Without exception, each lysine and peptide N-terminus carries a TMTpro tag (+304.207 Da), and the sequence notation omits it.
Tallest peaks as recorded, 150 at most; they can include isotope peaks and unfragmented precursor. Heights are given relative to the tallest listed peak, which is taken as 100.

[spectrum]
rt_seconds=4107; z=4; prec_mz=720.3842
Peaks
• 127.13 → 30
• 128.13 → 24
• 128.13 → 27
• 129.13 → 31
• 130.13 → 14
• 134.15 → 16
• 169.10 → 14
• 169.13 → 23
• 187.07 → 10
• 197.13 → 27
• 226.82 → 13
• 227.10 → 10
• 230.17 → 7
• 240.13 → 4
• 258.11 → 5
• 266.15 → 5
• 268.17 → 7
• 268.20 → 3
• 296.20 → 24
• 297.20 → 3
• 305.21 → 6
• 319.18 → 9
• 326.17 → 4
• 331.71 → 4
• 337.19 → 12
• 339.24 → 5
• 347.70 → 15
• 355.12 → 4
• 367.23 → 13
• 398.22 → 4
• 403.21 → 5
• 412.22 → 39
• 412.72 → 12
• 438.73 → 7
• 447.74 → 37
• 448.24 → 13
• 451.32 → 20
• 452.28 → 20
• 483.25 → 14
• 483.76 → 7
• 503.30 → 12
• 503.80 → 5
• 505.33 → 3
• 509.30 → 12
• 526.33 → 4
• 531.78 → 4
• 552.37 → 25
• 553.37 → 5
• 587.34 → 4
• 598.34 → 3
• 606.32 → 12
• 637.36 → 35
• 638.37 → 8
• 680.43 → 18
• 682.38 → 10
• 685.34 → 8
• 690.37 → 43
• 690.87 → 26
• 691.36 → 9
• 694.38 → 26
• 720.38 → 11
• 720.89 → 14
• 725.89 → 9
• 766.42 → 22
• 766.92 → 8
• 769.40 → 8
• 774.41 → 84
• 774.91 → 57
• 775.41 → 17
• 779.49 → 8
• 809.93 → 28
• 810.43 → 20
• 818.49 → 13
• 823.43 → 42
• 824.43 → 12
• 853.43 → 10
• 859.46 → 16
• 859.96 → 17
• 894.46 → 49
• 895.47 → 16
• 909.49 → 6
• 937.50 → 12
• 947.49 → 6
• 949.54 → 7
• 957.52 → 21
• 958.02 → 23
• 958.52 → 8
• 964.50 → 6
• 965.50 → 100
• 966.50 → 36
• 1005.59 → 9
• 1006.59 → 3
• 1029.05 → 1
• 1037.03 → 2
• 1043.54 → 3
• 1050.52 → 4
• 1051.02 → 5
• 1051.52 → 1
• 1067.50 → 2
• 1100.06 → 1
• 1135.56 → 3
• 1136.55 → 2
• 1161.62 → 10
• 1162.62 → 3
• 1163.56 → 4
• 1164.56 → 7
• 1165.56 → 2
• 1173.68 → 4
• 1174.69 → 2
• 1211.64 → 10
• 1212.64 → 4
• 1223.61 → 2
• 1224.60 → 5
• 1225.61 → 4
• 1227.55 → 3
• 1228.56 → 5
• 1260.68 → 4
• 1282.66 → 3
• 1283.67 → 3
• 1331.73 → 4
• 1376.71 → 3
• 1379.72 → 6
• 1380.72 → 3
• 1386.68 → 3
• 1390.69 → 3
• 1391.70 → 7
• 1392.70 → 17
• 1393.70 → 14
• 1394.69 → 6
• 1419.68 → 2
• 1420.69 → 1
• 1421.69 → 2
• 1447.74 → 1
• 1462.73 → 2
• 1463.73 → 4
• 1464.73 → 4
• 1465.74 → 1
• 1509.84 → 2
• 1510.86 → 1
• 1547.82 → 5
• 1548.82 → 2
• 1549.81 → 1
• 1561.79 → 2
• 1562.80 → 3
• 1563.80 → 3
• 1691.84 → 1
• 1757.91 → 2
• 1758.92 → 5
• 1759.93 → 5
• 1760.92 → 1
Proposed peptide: FGQGEAAPVVAPAPAPAPEVQTK and a calcium ion in place of two protons (+37.947 Da), position not fixed by the fragments 90%
Identified fragments:
m/z 127.13: tag reporter
m/z 128.13: tag reporter
m/z 128.13: tag reporter
m/z 129.13: tag reporter
m/z 130.13: tag reporter
m/z 134.15: tag reporter
m/z 169.10: internal AP
m/z 169.13: internal PV-CO
m/z 187.07: internal GE
m/z 197.13: internal PV
m/z 240.13: internal AAP
m/z 258.11: internal GEA
m/z 266.15: internal PAP
m/z 268.17: internal APV
m/z 296.20: internal PVV
m/z 297.20: internal PVV isotope
m/z 305.21: cleaved tag
m/z 331.71: y3-H2O++
m/z 337.19: internal APAP
m/z 367.23: internal APVV
m/z 451.32: y1+
m/z 452.28: b1+
m/z 509.30: b2+
m/z 552.37: y2+
m/z 553.37: y2+ isotope
m/z 606.32: y8++
m/z 637.36: b3+
m/z 638.37: b3+ isotope
m/z 680.43: y3+
m/z 690.37: y10++
m/z 690.87: y10++ isotope
m/z 691.36: y10++ 2nd isotope
m/z 694.38: b4+
m/z 725.89: y11++
m/z 774.41: y12++
m/z 774.91: y12++ isotope
m/z 775.41: y12++ 2nd isotope
m/z 779.49: y4+
m/z 809.93: y13++
m/z 810.43: y13++ isotope
m/z 823.43: b5+
m/z 824.43: b5+ isotope
m/z 859.46: y14++
m/z 859.96: y14++ isotope
m/z 894.46: b6+
m/z 895.47: b6+ isotope
m/z 947.49: b7-H2O+
m/z 957.52: y16++
m/z 958.02: y16++ isotope
m/z 958.52: y16++ 2nd isotope
m/z 965.50: b7+
m/z 966.50: b7+ isotope
m/z 1043.54: y6+
m/z 1161.62: b9+
m/z 1162.62: b9+ isotope
m/z 1211.64: y8+
m/z 1212.64: y8+ isotope
m/z 1260.68: b10+
m/z 1282.66: y9+
m/z 1283.67: y9+ isotope
m/z 1331.73: b11+
m/z 1379.72: y10+
m/z 1380.72: y10+ isotope
m/z 1547.82: y12+
m/z 1548.82: y12+ isotope
m/z 1549.81: y12+ 2nd isotope

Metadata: The protease used was trypsin. MS/MS acquired on Orbitrap Fusion Lumos.